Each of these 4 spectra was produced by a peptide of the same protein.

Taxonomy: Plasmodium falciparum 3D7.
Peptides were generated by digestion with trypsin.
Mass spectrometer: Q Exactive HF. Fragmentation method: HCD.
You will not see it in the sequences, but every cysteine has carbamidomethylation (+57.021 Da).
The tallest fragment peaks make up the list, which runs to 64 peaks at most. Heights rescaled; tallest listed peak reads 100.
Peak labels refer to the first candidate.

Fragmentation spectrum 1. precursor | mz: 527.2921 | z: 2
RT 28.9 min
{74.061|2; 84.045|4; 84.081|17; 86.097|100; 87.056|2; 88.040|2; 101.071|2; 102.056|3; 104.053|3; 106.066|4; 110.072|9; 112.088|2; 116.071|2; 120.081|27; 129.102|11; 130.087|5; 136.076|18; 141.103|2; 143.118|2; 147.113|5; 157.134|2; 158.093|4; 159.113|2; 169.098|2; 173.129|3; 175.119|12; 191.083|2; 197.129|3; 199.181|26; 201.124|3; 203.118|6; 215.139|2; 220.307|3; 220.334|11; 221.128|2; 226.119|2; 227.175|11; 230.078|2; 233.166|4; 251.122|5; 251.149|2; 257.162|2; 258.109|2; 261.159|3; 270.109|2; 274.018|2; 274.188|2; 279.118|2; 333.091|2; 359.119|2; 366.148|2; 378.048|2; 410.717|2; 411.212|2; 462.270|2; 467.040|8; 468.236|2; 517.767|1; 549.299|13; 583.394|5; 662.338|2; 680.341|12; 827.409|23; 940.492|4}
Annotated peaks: imm(T) = 74.061, imm(L/I) = 86.097, imm(M) = 104.053, imm(R-NH3) = 112.088, imm(F) = 120.081, y1-NH3 = 158.093, TV-CO internal = 173.129, y1 = 175.119, a2 = 199.181, TV internal = 201.124, b2 = 227.175, LF-CO internal = 233.166, FM-CO internal = 251.122, y2-NH3 = 257.162, LF internal = 261.159, y2 = 274.188, FM internal = 279.118, FMS internal = 366.148, y4 = 462.270, y5 = 549.299, y6 = 680.341, y7 = 827.409, y8 = 940.492
Possible identities:
1. ILFMSSTVR, 99%

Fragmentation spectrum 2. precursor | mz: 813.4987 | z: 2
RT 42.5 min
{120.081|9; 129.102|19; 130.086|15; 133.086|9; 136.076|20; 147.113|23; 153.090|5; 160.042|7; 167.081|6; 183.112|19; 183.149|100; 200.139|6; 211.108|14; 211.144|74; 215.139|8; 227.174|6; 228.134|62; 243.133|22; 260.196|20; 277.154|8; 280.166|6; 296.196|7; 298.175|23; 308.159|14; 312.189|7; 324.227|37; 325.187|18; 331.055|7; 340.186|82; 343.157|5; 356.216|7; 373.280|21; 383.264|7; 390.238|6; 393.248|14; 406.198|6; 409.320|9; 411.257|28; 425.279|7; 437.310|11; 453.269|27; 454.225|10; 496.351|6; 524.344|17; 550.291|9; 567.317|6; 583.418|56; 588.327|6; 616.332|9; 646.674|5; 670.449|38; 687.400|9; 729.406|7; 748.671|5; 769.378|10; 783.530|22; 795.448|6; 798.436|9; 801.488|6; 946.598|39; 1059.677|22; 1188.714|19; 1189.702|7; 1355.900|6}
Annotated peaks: y1-H2O = 129.102, y1-NH3 = 130.086, imm(Y) = 136.076, y1 = 147.113, a2 = 200.139, b2-NH3 = 211.108, b2 = 228.134, y2 = 260.196, LSP-H2O internal = 280.166, LSP internal = 298.175, b3-NH3 = 308.159, PLL internal = 324.227, b3 = 325.187, PLE internal = 340.186, LEL internal = 356.216, y3 = 373.280, y7-H2O 2+ = 383.264, LYL internal = 390.238, ELY internal = 406.198, LSPL internal = 411.257, PLLI internal = 437.310, PLEL internal = 453.269, b5-NH3 = 550.291, b5 = 567.317, y5 = 583.418, PLELY internal = 616.332, y6 = 670.449, y7 = 783.530, y8 = 946.598, y9 = 1059.677, y10 = 1188.714
Possible identities:
1. LNPLELYLSPLLIK, 99%

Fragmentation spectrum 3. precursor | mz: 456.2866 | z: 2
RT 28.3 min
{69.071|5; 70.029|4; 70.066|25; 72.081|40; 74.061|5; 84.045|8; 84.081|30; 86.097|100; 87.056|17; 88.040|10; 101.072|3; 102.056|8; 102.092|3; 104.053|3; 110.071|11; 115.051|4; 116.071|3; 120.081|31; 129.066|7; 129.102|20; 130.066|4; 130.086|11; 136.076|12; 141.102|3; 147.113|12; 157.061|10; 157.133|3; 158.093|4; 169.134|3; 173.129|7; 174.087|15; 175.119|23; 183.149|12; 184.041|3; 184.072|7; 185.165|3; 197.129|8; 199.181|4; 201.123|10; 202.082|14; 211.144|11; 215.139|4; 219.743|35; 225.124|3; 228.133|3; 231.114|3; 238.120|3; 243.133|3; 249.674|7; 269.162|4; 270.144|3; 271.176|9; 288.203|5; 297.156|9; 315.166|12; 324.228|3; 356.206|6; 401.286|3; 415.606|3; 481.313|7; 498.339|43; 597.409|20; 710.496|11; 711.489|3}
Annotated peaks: imm(P) = 70.066, imm(V) = 72.081, imm(L/I) = 86.097, a1 = 87.056, y1-NH3 = 158.093, VP-CO internal = 169.134, SI-CO internal = 173.129, a2 = 174.087, y1 = 175.119, PI-CO internal = 183.149, b2-H2O = 184.072, VP internal = 197.129, SI internal = 201.123, b2 = 202.082, PI internal = 211.144, y4 2+ = 249.674, y2-NH3 = 271.176, y2 = 288.203, b3-H2O = 297.156, b3 = 315.166, PIL internal = 324.228, y3 = 401.286, y4-NH3 = 481.313, y4 = 498.339, y5 = 597.409, y6 = 710.496
Possible identities:
1. NSIVPILR, 99%

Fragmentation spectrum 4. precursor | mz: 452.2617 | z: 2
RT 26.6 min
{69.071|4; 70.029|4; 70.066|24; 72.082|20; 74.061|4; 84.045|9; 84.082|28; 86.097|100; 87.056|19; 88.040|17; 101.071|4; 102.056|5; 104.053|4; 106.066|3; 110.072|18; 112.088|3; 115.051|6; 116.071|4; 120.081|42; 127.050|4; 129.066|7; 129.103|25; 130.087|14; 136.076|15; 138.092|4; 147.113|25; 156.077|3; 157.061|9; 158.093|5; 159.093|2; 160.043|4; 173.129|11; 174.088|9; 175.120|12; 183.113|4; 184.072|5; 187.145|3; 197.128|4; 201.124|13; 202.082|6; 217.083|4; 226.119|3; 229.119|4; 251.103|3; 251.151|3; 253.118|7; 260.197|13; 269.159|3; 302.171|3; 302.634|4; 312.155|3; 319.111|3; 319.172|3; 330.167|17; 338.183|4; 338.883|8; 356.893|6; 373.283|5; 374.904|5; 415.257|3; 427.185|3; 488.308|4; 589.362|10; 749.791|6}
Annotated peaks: imm(T) = 74.061, imm(K-NH3) = 84.082, imm(L/I) = 86.097, a1 = 87.056, imm(D) = 88.040, y1-H2O = 129.103, y1-NH3 = 130.087, y1 = 147.113, a2 = 174.088, b2-H2O = 184.072, b2 = 202.082, y2 = 260.197, SIT internal = 302.171, ITD-H2O internal = 312.155, ITD internal = 330.167, y3 = 373.283, y4 = 488.308, y5 = 589.362
Possible identities:
1. NSITDIIK, 99%

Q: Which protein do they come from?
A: VPS13 domain-containing protein, putative (PF3D7_1346400, C0H5H6).